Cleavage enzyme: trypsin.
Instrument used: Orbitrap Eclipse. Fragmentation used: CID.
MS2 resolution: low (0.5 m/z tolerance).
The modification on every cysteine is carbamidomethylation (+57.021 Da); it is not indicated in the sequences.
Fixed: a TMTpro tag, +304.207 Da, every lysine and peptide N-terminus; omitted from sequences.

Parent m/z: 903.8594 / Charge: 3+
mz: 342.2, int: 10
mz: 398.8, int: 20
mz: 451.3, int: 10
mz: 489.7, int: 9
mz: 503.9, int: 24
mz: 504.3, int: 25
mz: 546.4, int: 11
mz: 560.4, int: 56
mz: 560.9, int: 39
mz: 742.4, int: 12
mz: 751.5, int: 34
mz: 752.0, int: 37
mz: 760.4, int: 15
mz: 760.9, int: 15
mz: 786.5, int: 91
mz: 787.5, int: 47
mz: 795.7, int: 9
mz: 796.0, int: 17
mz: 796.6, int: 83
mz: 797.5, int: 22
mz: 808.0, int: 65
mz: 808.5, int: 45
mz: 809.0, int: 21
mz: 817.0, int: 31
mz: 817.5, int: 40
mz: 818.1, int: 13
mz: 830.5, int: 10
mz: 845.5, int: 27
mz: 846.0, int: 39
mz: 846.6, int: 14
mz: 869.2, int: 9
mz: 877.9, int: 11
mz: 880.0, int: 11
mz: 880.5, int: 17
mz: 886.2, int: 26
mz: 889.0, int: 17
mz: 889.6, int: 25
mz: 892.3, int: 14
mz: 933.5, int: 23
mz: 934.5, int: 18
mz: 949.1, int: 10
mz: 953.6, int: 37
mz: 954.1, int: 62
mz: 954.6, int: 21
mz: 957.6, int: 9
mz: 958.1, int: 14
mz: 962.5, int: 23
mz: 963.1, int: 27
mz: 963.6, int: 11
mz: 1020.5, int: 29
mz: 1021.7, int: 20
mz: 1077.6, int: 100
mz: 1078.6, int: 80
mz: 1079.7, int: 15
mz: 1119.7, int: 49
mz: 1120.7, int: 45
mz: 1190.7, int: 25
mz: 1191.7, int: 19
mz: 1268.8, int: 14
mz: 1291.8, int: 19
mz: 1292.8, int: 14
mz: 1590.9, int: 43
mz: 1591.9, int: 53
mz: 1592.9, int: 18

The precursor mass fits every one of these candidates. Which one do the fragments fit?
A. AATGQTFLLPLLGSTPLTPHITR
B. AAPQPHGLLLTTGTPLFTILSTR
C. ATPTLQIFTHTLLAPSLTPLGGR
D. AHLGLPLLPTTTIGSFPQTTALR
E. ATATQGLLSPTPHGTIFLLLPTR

D - AHLGLPLLPTTTIGSFPQTTALR. b and y ions matched in the spectrum: 4 for A, 4 for B, 0 for C, 21 for D and 1 for E.

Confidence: confident
Ions assigned: 786.5 y7, 933.5 y8, 1020.5 y9, 1077.6 y10, 1190.7 y11, 1291.8 y12, 1590.9 y15, 796.0 y15(2+), 957.6 y18(2+), 796.6 b5, 398.8 b5(2+), 503.9 b7(2+), 1119.7 b8, 560.4 b8(2+), 760.9 b12(2+), 817.5 b13(2+), 845.5 b14(2+), 889.0 b15(2+), 962.5 b16(2+), 751.5 b12-H2O(2+), 808.0 b13-H2O(2+), 953.6 b16-H2O(2+), 342.2 b4(2+) or y3-NH3, 787.5 y7 13C, 797.5 b5 13C, 1021.7 y9 13C, 1078.6 y10 13C, 1191.7 y11 13C, 1292.8 y12 13C, 1591.9 y15 13C